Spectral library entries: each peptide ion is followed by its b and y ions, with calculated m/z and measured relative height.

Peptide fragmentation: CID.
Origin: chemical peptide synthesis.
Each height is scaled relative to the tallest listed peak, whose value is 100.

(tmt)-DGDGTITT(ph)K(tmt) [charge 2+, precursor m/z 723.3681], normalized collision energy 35
345.1971 25 b1
376.2757 64 y1
386.2144 2 y4++
402.2186 3 b2
436.7382 2 y5++
465.2490 2 y6++
517.2455 100 b3
522.7625 3 y7++
551.2731 4 y8++
557.2897 4 y2
574.2670 8 b4
658.3374 6 y3
771.4215 5 y4
788.3987 15 b6
872.4692 6 y5
889.4465 11 b7
929.4906 50 y6
1044.5176 2 y7
1070.4604 6 b8
1101.5391 20 y8

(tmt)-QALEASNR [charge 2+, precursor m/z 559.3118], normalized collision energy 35
175.1190 14 y1
289.1619 2 y2
345.1825 7 y6++
358.2288 35 b1
376.1939 8 y3
380.7010 2 y7++
429.2659 29 b2
447.2310 80 y4
542.3500 61 b3
576.2736 11 y5
671.3926 100 b4
689.3577 21 y6
742.4297 31 b5
760.3948 53 y7
829.4617 19 b6
943.5046 26 b7

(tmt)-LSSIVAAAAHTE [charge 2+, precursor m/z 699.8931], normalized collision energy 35
249.1081 2 y2
343.2543 7 b1
386.1670 16 y3
430.2863 2 b2
457.2041 6 y4
517.3184 3 b3
528.2413 5 y5
528.7697 1 y11++
575.8427 58 b10++
599.2784 6 y6
626.3666 100 b11++
630.4024 11 b4
670.3155 6 y7
729.4708 16 b5
769.3839 3 y8
800.5079 18 b6
871.5450 24 b7
942.5822 42 b8
969.5000 1 y10
1013.6193 85 b9
1056.5320 4 y11
1150.6782 1 b10

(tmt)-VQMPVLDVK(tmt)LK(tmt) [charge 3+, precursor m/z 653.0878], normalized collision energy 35
329.2386 10 b1
376.2757 16 y1
423.8125 6 y3++
457.2972 17 b2
473.3467 100 y4++
489.3598 14 y2
530.8602 7 y5++
587.4022 9 y6++
588.3377 21 b3
636.9364 3 y7++
685.3904 39 b4
734.9517 17 b9++
750.9830 12 y9++
784.4589 6 b5
791.4938 15 b10++
815.0123 23 y10++
846.6177 6 y3
897.5429 4 b6
945.6861 3 y4
1012.5699 39 b7
1060.7130 4 y5
1111.6383 2 b8
1173.7971 2 y6
1369.9183 3 y8

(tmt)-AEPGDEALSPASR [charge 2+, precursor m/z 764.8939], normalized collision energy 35
301.2073 14 b1
430.2499 65 b2
517.2729 8 y5
527.3027 1 b3
584.3242 2 b4
630.3569 3 y6
699.3511 69 b5
701.3940 19 y7
828.3937 14 b6
830.4366 65 y8
899.4308 8 b7
945.4636 2 y9
1002.4850 3 y10
1012.5148 12 b8
1099.5469 100 b9
1228.5804 9 y12
1267.6367 2 b11
1354.6688 4 b12

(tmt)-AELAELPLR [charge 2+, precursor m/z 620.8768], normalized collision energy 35
175.1190 2 y1
301.2073 7 b1
385.2558 8 y3
430.2499 23 b2
498.3398 100 y4
543.3340 17 b3
614.3711 12 b4
627.3824 3 y5
698.4196 11 y6
743.4137 99 b5
811.5036 19 y7
856.4977 43 b6
940.5462 12 y8
953.5505 3 b7
1066.6345 11 b8

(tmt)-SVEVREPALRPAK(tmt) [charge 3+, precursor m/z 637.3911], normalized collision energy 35
272.6864 1 y3++
317.2022 2 b1
350.7370 1 y4++
376.2757 8 y1
400.7450 6 b5++
407.2790 2 y5++
416.2707 3 b2
447.3128 2 y2
465.2663 6 b6++
491.3240 100 y7++
513.7927 1 b7++
544.3656 32 y3
545.3132 37 b3
549.3113 2 b8++
555.8453 6 y8++
605.8533 23 b9++
644.3817 3 b4
683.9039 79 b10++
700.4667 1 y4
732.4302 1 b11++
747.9514 2 y11++
767.9488 5 b12++
797.4855 4 y12++
800.4828 5 b5
929.5254 34 b6
981.6407 5 y7
1110.6832 1 y8

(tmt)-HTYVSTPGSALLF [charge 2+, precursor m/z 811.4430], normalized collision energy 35
536.7849 3 b8++
580.3009 5 b9++
607.3450 14 y6
615.8195 30 b10++
631.3401 3 b3
672.3615 100 b11++
704.3978 20 y7
728.9035 65 b12++
730.4086 15 b4
817.4406 3 b5
892.4775 2 y9
918.4882 30 b6
1072.5625 1 b8
1159.5945 2 b9
1230.6316 4 b10
1343.7157 3 b11

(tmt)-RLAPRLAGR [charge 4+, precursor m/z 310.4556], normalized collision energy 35
116.5738 2 y2++
152.0924 2 y3++
175.1190 15 y1
193.6393 26 b1++
208.6344 6 y4++
223.8100 6 y6+++
232.1404 36 y2
247.4890 13 y7+++
250.1813 8 b2++
275.1870 79 b5+++
285.6999 49 b3++
286.6850 21 y5++
303.1775 55 y3
334.2263 9 b4++
335.2114 100 y6++
336.5607 8 b7+++
355.5678 38 b8+++
370.7299 38 y7++
386.2713 6 b1
412.2768 6 b5++
416.2616 45 y4
427.2720 43 y8++
532.8481 6 b8++
570.3925 2 b3

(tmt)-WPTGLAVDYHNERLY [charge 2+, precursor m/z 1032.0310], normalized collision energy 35
416.2495 29 b1
451.2664 5 y3
580.3090 3 y4
614.3500 3 b3
640.3069 1 y10++
671.3714 5 b4
685.3588 1 b10++
694.3519 4 y5
725.3597 2 y12++
742.3802 3 b11++
784.4555 10 b5
806.9015 5 b12++
824.4099 12 y14++
831.4108 9 y6
855.4926 12 b6
884.9520 28 b13++
941.4941 21 b14++
954.5610 13 b7
994.4741 100 y7
1069.5880 70 b8
1109.5011 9 y8
1208.5695 6 y9
1232.6512 5 b9
1279.6066 10 y10
1369.7102 3 b10
1392.6907 2 y11
1449.7122 4 y12
1483.7532 2 b11
1550.7598 3 y13
1612.7958 5 b12
1647.8125 45 y14

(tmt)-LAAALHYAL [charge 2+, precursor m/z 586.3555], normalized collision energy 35
343.2543 2 b1
366.2024 2 y3
403.7579 100 b6++
414.2914 2 b2
485.3285 64 b3
503.2613 5 y4
520.8082 67 b8++
556.3656 7 b4
669.4497 37 b5
806.5086 11 b6